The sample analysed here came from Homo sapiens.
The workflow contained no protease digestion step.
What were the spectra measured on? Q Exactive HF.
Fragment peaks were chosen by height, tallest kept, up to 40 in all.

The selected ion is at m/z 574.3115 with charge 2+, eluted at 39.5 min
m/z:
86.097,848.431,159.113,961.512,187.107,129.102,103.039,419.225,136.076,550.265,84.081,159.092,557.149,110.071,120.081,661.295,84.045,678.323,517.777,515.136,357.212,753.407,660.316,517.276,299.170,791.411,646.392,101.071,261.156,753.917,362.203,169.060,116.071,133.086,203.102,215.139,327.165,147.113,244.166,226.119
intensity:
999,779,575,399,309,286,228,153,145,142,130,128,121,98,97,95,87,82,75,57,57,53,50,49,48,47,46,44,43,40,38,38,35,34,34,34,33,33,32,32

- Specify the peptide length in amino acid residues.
  It has 11 residues.

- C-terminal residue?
  K, that is, lysine.

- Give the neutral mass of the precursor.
  1146.608 Da = 2 × (m/z − 1.00728).

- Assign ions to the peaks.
    147.113 y1 +K
  261.156 y2 +N
  362.203 y3 +T
  419.225 y4 +G
  550.265 y5 +M
  678.323 y6 +Q
  791.411 y7 +L
  848.431 y8 +G
  961.512 y9 +I
  187.107 b2 +SV
  357.212 b4 +IG
  129.102 y1-H2O
  660.316 y6-H2O
  661.295 y6-NH3
  159.113 a2
  299.170 int. GLQ
  84.045 imm(Q-NH3)
  84.081 imm(K-NH3)
  86.097 imm(L/I)
  101.071 imm(Q)

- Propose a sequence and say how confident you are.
  SVIGLQMGTNK [firm]

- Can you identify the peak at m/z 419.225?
  m/z 419.225 is assigned as y4, that is, the last 4 residues (GTNK), charge 1+.

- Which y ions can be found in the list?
  y1, y2, y3, y4, y5, y6, y7, y8 and y9.

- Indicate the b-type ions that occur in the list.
  b2 and b4.